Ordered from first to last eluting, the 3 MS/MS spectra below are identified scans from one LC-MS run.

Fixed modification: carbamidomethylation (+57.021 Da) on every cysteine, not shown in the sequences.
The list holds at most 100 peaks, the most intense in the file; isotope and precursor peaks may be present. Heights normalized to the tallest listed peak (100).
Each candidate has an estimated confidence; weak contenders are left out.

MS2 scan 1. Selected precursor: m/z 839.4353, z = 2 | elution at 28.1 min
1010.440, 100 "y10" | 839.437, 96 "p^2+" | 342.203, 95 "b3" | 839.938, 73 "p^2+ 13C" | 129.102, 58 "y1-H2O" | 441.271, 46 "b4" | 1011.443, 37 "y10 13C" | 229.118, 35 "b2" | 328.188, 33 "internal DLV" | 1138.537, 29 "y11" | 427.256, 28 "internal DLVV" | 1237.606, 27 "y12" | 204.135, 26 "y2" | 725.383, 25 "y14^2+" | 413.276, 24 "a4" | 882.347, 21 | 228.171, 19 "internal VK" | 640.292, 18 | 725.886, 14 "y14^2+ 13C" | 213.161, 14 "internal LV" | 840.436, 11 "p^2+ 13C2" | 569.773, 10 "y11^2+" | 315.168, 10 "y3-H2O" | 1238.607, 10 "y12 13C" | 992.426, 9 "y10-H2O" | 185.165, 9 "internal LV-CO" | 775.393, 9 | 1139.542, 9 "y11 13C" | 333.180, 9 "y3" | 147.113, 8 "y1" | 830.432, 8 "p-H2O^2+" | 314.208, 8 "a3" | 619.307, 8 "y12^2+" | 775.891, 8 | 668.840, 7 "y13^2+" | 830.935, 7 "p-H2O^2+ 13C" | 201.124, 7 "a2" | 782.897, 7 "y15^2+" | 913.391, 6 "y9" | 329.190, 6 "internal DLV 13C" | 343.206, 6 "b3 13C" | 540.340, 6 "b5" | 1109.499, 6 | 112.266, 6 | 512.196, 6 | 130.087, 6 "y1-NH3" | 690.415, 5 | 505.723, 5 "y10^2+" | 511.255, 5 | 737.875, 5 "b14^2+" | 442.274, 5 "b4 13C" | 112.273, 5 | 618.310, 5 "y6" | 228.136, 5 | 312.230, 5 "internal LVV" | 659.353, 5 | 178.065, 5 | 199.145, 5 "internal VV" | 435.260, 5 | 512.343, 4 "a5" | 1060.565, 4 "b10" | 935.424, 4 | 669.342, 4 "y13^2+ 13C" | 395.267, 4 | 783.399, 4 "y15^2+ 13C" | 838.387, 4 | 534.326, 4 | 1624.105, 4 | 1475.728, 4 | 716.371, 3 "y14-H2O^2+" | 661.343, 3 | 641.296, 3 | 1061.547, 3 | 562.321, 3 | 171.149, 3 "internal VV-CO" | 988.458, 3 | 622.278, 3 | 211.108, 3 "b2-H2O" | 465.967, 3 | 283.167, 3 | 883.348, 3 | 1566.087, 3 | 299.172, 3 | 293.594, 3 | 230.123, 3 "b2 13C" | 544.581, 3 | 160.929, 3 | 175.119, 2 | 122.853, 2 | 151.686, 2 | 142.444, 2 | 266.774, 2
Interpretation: IDLVVKPGTDEGVEGK, carrying a sodium ion in place of a proton (+21.982 Da) at an undetermined site
Match confidence: strong

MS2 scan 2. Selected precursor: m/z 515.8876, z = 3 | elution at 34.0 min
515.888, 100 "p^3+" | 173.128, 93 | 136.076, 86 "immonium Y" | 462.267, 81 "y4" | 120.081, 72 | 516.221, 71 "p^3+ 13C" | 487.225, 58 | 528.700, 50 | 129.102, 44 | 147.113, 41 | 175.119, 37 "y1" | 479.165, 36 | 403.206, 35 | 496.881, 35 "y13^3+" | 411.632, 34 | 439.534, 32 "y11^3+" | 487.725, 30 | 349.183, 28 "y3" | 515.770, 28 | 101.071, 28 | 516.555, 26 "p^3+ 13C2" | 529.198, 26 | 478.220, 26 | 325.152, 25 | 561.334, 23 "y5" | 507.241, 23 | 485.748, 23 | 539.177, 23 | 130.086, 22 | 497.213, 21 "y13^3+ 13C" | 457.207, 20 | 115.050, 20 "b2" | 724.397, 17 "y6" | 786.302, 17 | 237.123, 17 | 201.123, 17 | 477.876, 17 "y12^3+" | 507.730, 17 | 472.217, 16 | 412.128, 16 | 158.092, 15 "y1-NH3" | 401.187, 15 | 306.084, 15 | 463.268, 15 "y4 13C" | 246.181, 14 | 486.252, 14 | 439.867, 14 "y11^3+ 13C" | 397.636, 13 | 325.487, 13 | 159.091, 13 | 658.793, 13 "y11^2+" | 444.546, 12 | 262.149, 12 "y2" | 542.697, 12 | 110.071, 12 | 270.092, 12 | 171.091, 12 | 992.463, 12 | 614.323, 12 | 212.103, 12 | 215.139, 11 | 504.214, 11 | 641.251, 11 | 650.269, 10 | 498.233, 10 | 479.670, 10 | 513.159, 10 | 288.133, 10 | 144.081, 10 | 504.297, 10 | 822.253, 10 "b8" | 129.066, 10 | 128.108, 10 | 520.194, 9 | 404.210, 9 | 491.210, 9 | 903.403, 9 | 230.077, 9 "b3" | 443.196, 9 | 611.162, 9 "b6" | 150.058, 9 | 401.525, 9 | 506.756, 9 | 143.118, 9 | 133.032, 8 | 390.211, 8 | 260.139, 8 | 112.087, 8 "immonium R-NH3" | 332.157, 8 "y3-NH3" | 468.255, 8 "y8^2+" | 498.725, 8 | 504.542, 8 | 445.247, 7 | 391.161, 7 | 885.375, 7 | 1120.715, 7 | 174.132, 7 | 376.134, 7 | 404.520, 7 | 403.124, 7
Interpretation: GGDDLDPNYVLSSR with a calcium ion in place of two protons (+37.947 Da) (unlocalised)
Match confidence: strong

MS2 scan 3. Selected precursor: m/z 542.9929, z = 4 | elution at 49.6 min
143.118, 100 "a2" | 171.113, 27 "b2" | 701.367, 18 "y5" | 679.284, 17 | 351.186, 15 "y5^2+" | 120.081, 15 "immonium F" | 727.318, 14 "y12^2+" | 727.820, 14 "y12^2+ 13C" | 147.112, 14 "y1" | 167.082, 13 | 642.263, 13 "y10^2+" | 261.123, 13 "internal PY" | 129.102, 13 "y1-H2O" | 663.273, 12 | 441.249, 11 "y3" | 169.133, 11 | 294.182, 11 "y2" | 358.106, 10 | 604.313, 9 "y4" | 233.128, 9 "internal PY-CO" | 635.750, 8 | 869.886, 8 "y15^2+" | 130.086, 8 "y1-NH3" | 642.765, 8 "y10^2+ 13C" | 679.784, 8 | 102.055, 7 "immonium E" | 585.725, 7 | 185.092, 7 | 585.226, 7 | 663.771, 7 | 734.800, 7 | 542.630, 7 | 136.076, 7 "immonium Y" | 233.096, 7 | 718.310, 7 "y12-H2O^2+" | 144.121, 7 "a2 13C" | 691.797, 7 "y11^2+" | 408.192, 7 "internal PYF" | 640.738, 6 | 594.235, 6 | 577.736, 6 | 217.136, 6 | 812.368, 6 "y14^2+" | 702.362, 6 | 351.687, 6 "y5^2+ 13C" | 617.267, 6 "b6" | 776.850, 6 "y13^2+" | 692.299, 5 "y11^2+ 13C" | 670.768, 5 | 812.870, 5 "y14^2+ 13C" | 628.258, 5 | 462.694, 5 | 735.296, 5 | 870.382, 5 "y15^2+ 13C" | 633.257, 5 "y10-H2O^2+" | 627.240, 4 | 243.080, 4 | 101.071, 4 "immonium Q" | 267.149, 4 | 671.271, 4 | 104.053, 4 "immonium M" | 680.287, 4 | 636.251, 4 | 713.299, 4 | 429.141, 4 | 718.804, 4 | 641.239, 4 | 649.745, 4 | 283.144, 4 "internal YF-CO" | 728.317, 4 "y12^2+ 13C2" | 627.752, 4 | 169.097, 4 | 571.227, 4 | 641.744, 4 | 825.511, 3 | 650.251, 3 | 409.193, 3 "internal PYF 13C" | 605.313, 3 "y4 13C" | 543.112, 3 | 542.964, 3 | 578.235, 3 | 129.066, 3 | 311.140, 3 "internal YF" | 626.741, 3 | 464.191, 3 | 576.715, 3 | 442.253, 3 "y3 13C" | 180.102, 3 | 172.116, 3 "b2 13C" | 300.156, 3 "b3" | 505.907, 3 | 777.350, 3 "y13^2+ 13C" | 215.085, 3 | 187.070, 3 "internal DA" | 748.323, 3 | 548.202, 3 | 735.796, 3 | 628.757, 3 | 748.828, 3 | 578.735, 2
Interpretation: GLEMDAVAVTEEGQPYFFK, carrying a calcium ion in place of two protons (+37.947 Da) at an undetermined site
Match confidence: strong
From protein: Hemopexin (hpxa, A0A1S3PQV6)
Taxon: Salmo salar

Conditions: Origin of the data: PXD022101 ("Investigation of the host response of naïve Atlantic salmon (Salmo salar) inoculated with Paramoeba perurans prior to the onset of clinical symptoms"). The specimen is from Salmo salar. Sample conditions: material: blood serum. Digestion: trypsin. Fragmentation was carried out by HCD, with Q Exactive as the instrument.